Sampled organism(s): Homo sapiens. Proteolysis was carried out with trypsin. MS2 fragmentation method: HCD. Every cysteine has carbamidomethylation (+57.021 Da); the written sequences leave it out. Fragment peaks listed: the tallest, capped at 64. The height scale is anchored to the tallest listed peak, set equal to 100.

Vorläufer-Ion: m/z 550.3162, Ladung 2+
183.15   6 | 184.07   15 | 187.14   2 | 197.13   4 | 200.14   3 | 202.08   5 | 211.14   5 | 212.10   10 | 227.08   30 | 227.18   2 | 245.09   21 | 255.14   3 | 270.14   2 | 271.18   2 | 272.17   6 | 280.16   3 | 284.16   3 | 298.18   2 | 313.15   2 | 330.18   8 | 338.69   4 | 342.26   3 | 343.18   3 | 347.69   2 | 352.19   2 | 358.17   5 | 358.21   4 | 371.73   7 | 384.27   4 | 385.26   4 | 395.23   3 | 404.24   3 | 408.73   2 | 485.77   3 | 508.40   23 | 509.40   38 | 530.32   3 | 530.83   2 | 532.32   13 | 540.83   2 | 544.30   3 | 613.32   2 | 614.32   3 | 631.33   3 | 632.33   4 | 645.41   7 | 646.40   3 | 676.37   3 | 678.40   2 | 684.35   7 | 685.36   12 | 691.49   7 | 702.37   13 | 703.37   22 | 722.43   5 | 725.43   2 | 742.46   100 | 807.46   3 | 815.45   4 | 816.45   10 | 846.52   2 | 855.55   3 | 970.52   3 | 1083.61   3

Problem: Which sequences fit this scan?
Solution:
#1 (carb)-SNLPIFLPR - 99%

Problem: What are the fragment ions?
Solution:
m/z 272.17: y2
m/z 385.26: y3
m/z 532.32: y4
m/z 645.41: y5
m/z 742.46: y6
m/z 371.73: y6(2+)
m/z 855.55: y7
m/z 245.09: b2
m/z 358.17: b3
m/z 255.14: y2-NH3
m/z 725.43: y6-NH3
m/z 227.08: b2-H2O
m/z 330.18: a3
m/z 183.15: int(LP-CO)
m/z 211.14: int(LP)
m/z 358.21: int(PIF)

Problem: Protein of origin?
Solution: Melanophilin (MLPH, Q9BV36), residues 510 to 518.

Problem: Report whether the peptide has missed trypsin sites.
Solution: Count: 0.